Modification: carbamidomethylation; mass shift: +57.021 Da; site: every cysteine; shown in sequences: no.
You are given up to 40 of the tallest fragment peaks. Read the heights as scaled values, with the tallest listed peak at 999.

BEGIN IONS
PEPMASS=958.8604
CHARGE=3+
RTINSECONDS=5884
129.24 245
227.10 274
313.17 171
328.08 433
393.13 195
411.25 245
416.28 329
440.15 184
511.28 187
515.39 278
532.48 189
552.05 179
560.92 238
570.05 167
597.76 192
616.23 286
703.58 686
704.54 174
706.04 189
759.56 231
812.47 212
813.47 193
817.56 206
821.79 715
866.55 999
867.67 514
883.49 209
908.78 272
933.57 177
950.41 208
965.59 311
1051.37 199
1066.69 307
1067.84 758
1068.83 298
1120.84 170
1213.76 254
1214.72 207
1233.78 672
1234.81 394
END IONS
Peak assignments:
| m/z | ion |
|---|---|
| 416.28 | y3 |
| 515.39 | y4 |
| 703.58 | y6 |
| 866.55 | y7 |
| 965.59 | y8 |
| 1066.69 | y9 |
| 1213.76 | y10 |
| 821.79 | y14++ |
| 532.48 | b11++ |
| 560.92 | b12++ |
| 1233.78 | b13 |
| 812.47 | y14-H2O++ |
| 704.54 | y6 13C |
| 867.67 | y7 13C |
| 1214.72 | y10 13C |
| 1234.81 | b13 13C |
Proposed sequence: KPGPLSLVEAAGLPETTFTVYSTVIQR
Certainty: strong
Not ruled out: none
PTMs: none; Molecular formula: C131H212N32O40; Precursor error: +1.9 ppm; Bond coverage: 10 of 26; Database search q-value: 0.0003; Taxon: Methylorubrum extorquens; Observed mass: 2873.559 Da; Residues the ladder does not order: K1-A11, P14-T17, S22-T23, I25-R27

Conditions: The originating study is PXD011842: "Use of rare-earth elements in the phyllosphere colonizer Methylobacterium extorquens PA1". Sample from Methylorubrum extorquens PA1. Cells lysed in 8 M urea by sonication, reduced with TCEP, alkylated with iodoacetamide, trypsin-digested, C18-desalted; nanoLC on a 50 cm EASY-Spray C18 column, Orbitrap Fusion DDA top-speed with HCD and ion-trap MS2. Recorded for this sample: strain: PA1; material: bacterial cells. Proteins were proteolysed with trypsin. Fragmentation by HCD; spectra measured on Orbitrap Fusion. Fragment tolerance: 0.5 m/z.